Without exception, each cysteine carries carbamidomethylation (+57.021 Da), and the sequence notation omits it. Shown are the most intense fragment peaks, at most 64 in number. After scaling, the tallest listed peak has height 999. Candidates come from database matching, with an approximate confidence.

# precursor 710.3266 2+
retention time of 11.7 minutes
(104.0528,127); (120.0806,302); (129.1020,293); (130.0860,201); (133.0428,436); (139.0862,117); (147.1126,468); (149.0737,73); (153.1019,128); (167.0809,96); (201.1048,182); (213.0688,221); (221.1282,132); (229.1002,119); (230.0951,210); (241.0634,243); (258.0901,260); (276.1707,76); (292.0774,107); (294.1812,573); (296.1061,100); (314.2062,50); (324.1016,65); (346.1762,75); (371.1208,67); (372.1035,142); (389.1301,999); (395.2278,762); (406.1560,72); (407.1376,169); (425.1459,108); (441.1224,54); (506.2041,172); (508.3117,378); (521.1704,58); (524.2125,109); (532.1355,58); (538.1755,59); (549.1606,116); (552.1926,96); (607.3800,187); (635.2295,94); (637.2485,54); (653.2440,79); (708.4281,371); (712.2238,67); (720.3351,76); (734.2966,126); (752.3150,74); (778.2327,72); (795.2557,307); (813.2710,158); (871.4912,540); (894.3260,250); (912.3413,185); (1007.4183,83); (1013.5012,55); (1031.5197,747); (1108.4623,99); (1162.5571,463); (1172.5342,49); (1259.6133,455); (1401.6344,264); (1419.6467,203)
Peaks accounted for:
  147.1126 y1 +K
  294.1812 y2 +F
  395.2278 y3 +T
  508.3117 y4 +I
  607.3800 y5 +V
  708.4281 y6 +T
  871.4912 y7 +Y
  1031.5197 y8 +C
  1162.5571 y9 +M
  1259.6133 y10 +P
  258.0901 b2 +CP
  389.1301 b3 +M
  549.1606 b4 +C
  712.2238 b5 +Y
  813.2710 b6 +T
  912.3413 b7 +V
  129.1020 y1-H2O
  130.0860 y1-NH3
  276.1707 y2-H2O
  1013.5012 y8-H2O
  371.1208 b3-H2O
  795.2557 b6-H2O
  894.3260 b7-H2O
  1007.4183 b8-H2O
  1108.4623 b9-H2O
  133.0428 a1
  230.0951 a2
  1419.6467 precursor
  201.1048 int. PM-CO
  229.1002 int. PM
  292.0774 int. MC
  296.1061 int. CY-CO
  314.2062 int. TVI
  324.1016 int. CY
  407.1376 int. CYT-H2O
  425.1459 int. CYT
  524.2125 int. CYTV
  552.1926 int. PMCY
  653.2440 int. PMCYT
  104.0528 immonium M
  120.0806 immonium F
Leading candidate: CPMCYTVITFK (confidence 99%)
Modifications: only the fixed ones
Formula: C63H98N14O17S3
Error: -0.7 ppm
Stretches of unproven order: none

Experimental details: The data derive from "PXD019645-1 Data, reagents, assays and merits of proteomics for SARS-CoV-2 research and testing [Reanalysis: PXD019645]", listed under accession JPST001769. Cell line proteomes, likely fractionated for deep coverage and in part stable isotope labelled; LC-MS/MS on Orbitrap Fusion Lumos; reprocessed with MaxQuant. Digest: trypsin. The measurements were made on Orbitrap Fusion Lumos.